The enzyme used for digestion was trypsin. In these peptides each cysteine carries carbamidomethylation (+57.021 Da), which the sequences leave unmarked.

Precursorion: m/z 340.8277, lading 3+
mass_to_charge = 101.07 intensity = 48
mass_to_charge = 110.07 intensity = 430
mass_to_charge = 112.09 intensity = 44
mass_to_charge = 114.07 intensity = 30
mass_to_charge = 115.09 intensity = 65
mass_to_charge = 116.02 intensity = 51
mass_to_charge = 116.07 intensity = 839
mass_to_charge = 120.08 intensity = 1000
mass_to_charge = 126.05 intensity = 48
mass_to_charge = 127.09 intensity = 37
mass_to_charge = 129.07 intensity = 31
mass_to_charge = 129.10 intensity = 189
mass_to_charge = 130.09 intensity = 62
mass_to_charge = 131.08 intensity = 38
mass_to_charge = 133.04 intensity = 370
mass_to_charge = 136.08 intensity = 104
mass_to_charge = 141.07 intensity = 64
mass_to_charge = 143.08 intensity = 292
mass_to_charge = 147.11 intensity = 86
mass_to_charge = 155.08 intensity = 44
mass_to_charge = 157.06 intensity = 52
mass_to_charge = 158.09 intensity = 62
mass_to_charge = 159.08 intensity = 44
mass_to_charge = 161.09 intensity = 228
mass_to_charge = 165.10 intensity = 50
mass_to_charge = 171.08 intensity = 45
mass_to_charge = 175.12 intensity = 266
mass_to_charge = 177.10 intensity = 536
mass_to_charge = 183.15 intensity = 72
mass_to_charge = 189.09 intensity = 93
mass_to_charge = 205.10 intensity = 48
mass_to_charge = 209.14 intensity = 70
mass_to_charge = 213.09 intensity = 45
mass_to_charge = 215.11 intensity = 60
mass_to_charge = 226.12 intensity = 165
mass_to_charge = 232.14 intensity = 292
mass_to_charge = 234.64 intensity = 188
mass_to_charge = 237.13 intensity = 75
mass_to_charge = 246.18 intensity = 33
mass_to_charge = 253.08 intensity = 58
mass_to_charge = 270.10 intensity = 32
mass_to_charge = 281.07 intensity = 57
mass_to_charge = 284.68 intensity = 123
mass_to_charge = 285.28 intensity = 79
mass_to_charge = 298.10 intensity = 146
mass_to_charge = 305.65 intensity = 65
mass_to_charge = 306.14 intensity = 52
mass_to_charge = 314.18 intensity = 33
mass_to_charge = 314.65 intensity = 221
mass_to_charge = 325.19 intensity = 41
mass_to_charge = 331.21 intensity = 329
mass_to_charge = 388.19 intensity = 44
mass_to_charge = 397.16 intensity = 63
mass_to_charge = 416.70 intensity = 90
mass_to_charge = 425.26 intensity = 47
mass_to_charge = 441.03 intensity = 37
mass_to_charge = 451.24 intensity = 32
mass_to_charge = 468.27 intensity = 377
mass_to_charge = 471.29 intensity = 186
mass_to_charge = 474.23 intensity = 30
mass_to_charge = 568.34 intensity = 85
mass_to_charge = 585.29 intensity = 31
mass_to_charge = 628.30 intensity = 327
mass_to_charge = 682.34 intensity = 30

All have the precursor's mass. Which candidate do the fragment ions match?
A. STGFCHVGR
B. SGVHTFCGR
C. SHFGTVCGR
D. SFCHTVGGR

Result: A, STGFCHVGR. b and y ion matches: 10 for A, 2 for B, 2 for C and 2 for D.

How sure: 99%
Fragment assignments: {"120.08": "imm F", "177.10": "internal GF-CO", "110.07": "imm H", "468.27": "y4+", "133.04": "imm C(cam)", "331.21": "y3+", "628.30": "y5+", "232.14": "y2+", "175.12": "y1+", "161.09": "a2+", "314.65": "y5++", "234.64": "y4++", "298.10": "internal CH", "189.09": "b2+", "416.70": "y7++", "237.13": "internal HV", "209.14": "internal HV-CO", "141.07": "internal TG-H2O", "397.16": "internal CHV", "158.09": "y1-NH3+", "215.11": "y2-NH3+", "306.14": "y5-NH3++", "205.10": "internal GF", "171.08": "b2-H2O+", "112.09": "imm R-NH3", "159.08": "internal TG", "388.19": "y6++", "131.08": "internal TG-CO", "314.18": "y3-NH3+", "451.24": "y4-NH3+", "270.10": "internal CH-CO"}